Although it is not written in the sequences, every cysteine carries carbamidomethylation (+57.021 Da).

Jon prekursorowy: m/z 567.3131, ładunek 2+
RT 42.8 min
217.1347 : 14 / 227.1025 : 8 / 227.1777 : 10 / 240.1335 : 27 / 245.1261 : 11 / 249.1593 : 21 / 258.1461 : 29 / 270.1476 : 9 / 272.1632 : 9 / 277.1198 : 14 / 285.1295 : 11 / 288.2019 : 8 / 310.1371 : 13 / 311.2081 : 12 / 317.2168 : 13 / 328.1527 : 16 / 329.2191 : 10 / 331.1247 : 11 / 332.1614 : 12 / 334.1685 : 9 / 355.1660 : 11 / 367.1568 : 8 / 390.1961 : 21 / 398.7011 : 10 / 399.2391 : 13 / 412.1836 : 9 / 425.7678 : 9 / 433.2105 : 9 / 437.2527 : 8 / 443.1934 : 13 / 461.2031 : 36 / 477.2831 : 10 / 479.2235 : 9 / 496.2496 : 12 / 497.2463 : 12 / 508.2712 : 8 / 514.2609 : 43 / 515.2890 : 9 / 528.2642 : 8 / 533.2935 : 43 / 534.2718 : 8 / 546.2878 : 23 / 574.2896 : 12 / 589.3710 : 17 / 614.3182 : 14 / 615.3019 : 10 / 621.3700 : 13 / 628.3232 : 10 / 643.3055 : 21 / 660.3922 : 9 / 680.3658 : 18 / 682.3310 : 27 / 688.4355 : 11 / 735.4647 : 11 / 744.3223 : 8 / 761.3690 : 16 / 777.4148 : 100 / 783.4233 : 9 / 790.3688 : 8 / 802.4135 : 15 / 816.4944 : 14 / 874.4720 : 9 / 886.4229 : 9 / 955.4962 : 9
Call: LGSVPFSELGK, probability 0.99
Monoisotopic mass: 1132.6128 Da
Precursor error: -1.0 ppm
Bond coverage: 5 of 10
Observed mass: 1132.612 Da
Interpreted peaks:
217.1347 : 14 ? / 227.1025 : 8 ? / 227.1777 : 10 ? / 240.1335 : 27 b3-H2O / 245.1261 : 11 ? / 249.1593 : 21 ? / 258.1461 : 29 b3 / 270.1476 : 9 ? / 272.1632 : 9 ? / 277.1198 : 14 ? / 285.1295 : 11 ? / 288.2019 : 8 ? / 310.1371 : 13 ? / 311.2081 : 12 ? / 317.2168 : 13 y3 / 328.1527 : 16 ? / 329.2191 : 10 ? / 331.1247 : 11 ? / 332.1614 : 12 int(PFS) / 334.1685 : 9 ? / 355.1660 : 11 ? / 367.1568 : 8 ? / 390.1961 : 21 ? / 398.7011 : 10 ? / 399.2391 : 13 ? / 412.1836 : 9 ? / 425.7678 : 9 ? / 433.2105 : 9 ? / 437.2527 : 8 ? / 443.1934 : 13 ? / 461.2031 : 36 int(PFSE) / 477.2831 : 10 ? / 479.2235 : 9 ? / 496.2496 : 12 ? / 497.2463 : 12 ? / 508.2712 : 8 ? / 514.2609 : 43 ? / 515.2890 : 9 y5-H2O / 528.2642 : 8 ? / 533.2935 : 43 y5 / 534.2718 : 8 ? / 546.2878 : 23 ? / 574.2896 : 12 int(PFSEL) / 589.3710 : 17 ? / 614.3182 : 14 ? / 615.3019 : 10 ? / 621.3700 : 13 ? / 628.3232 : 10 ? / 643.3055 : 21 ? / 660.3922 : 9 ? / 680.3658 : 18 y6 / 682.3310 : 27 ? / 688.4355 : 11 ? / 735.4647 : 11 ? / 744.3223 : 8 ? / 761.3690 : 16 ? / 777.4148 : 100 y7 / 783.4233 : 9 ? / 790.3688 : 8 ? / 802.4135 : 15 ? / 816.4944 : 14 ? / 874.4720 : 9 ? / 886.4229 : 9 ? / 955.4962 : 9 ?

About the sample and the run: This sample is of Arabidopsis thaliana origin. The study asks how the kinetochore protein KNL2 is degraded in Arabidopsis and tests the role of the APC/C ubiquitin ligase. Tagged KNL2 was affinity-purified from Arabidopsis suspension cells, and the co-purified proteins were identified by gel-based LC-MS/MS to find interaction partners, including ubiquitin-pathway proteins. Sample details: extract: IgG bead affinity purification, in-gel tryptic digest. Protein cleavage by trypsin. Recorded on maXis.